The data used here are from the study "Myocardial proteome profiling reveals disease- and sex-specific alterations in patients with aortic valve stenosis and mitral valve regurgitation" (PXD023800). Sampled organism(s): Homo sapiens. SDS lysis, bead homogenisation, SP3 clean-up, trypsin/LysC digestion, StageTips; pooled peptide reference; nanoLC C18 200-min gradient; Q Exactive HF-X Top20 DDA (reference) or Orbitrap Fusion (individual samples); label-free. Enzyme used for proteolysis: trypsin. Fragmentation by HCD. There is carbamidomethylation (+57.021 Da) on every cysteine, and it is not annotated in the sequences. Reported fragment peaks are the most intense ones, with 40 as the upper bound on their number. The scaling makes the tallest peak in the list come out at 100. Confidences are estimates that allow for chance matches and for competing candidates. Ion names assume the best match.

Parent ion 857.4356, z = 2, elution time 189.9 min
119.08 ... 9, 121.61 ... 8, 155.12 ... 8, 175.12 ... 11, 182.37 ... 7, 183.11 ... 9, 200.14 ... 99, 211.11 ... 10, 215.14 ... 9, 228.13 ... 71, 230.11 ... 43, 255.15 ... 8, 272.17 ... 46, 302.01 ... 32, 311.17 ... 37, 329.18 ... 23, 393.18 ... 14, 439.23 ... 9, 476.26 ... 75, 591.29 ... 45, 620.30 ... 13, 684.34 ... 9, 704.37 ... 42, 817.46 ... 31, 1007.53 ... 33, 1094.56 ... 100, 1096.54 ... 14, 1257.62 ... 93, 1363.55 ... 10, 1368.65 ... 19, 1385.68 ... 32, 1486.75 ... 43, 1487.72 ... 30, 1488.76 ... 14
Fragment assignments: y1 +R at 175.12 | y2 +P at 272.17 | y4 +GF at 476.26 | y5 +D at 591.29 | y6 +L at 704.37 | y7 +L at 817.46 | y8 +W[Trp->Kynurenin] at 1007.53 | y9 +S at 1094.56 | y10 +Y at 1257.62 | y11 +Q at 1385.68 | b2 +NL at 228.13 | b3 +T at 329.18 | b5 +QY at 620.30 | y2-NH3 at 255.15 | y11-NH3 at 1368.65 | y11-H2O 2+ at 684.34 | b2-NH3 at 211.11 | b3-H2O at 311.17 | b4-H2O at 439.23 | a2 at 200.14 | int(LT) at 215.14 | int(TQ) at 230.11 | int(TQY) at 393.18
Best hit: NLTQYSW[Trp->Kynurenin]LLDGFPR - very likely, 90%
Modifications: oxidation to kynurenine on W7; Calculated mass: 1712.8522 Da; Mass error: +2.6 ppm; Share of listed intensity explained: 82%; From protein: GTP:AMP phosphotransferase AK3, mitochondrial (AK3, Q9UIJ7); Taxon: Homo sapiens